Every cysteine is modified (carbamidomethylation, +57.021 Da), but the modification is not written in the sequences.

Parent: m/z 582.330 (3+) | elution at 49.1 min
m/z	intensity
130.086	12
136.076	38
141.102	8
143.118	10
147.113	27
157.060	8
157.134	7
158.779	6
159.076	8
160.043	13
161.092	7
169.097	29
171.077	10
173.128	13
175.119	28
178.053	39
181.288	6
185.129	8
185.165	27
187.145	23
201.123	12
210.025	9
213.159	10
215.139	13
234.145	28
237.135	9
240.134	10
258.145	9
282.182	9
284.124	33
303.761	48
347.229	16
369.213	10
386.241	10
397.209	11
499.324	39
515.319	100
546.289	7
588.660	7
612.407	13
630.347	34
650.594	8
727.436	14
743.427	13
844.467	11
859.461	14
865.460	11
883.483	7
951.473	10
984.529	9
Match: KGSLLIDSSTIDPAISK
Certainty: 0.99
Mods: none; Chemical formula: C76H133N19O27; Calculated mass: 1743.9618 Da; Share of listed intensity explained: 57%; Backbone bonds with an ion: 10 of 16; Protein match: 3-hydroxyisobutyrate dehydrogenase (HIBADH, F6XXT9); Residues: 207-223; Neutral mass: 1743.968 Da; Residues whose order the peaks leave open: K1-L4, S8-T10, P13-A14
What each peak is:
515.32  y5
499.32  b5
630.35  y6
284.12  internal DPA
169.10  b2-NH3
234.15  y2
147.11  y1
187.15  internal TI-CO
347.23  y3
727.44  b7
215.14  internal TI
743.43  y7
612.41  b6
201.12  y4-NH3^2
130.09  y1-NH3
397.21  internal IDPA
240.13  internal GSL-H2O
369.21  b4-NH3
386.24  b4
282.18  internal PAI
258.15  internal GSL
984.53  b10-H2O
185.13  internal AI
883.48  b9-H2O
157.13  internal AI-CO

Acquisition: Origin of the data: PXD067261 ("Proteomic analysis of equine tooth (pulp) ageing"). Derived from Equus caballus. nanoLC C18 90-min gradient, Q Exactive HF data-dependent top-16 HCD, label-free quantification. The sample: material: dental pulp of cheek tooth; extract: guanidine hydrochloride extract. Proteins were subjected to digestion with trypsin. Data were collected on Q Exactive HF.